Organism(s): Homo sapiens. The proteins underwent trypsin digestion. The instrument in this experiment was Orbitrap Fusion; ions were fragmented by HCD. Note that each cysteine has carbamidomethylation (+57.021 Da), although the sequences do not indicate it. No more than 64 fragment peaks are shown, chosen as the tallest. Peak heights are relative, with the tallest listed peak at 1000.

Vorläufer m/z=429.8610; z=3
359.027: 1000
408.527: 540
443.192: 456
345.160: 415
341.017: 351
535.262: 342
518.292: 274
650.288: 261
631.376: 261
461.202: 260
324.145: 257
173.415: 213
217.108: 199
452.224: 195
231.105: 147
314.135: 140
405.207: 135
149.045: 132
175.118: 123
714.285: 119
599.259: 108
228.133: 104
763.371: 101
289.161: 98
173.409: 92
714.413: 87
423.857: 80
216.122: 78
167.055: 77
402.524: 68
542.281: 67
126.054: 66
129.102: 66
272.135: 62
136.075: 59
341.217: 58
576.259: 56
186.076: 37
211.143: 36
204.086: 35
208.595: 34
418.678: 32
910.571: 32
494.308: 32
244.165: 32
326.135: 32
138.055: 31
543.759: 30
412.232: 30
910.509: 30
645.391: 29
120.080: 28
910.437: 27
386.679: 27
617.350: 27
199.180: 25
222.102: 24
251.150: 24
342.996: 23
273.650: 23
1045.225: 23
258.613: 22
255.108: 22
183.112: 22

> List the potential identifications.
HWHLDM[+15.9949]YNR
Estimated confidence: confident, 99%
Other possibilities: none

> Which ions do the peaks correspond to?
ion	m/z
immonium Y	136.075
y1	175.118
b3-H2O^2	222.102
b3^2	231.105
y2-NH3	272.135
y2	289.161
b2	324.145
b5^2	345.160
prec-CH4SO^3	408.527
b6^2	418.678
prec-H2O^3	423.857
b3-H2O	443.192
y3	452.224
b3	461.202
y4-CH4SO	535.262
y4	599.259
y5-CH4SO	650.288
y5	714.285
y6-CH4SO	763.371

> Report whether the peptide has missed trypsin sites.
None were missed.

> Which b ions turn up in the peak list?
b2, b3, b5 and b6.